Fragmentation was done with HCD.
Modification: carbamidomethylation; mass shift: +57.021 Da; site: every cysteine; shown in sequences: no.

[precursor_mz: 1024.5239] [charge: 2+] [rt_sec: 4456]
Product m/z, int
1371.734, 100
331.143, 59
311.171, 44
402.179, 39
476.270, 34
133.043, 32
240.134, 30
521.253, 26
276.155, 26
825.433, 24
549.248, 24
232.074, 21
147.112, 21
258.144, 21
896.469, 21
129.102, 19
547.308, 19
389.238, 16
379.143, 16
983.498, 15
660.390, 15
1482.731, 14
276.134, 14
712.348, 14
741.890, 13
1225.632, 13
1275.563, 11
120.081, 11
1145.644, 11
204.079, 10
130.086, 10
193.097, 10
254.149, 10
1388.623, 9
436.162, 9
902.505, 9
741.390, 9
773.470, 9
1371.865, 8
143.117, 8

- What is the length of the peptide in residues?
  Peptide length = 18 residues.

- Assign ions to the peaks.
  147.112 (y1 +K); 276.155 (y2 +E); 389.238 (y3 +L); 476.270 (y4 +S); 547.308 (y5 +A); 660.390 (y6 +L); 773.470 (y7 +L); 1145.644 (y10 +KDE); 1371.734 (y12 +PE); 331.143 (b3 +GLC); 402.179 (b4 +A); 549.248 (b5 +F); 1275.563 (b11); 129.102 (y1-H2O); 130.086 (y1-NH3); 258.144 (y2-H2O); 741.390 (y13-H2O++); 741.890 (y13-NH3++); 143.117 (a2); 521.253 (a5); 204.079 (internal CA-CO); 232.074 (internal CA); 276.134 (internal FQ); 379.143 (internal CAF); 712.348 (internal PEKDEL); 120.081 (F immonium); 133.043 (C(cam) immonium)

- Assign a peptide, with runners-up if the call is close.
  GLCAFQPEKDELLASLEK, probability 99%

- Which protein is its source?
  Protein Niban 3 (NIBAN3, Q86XR2), residues 319 to 336.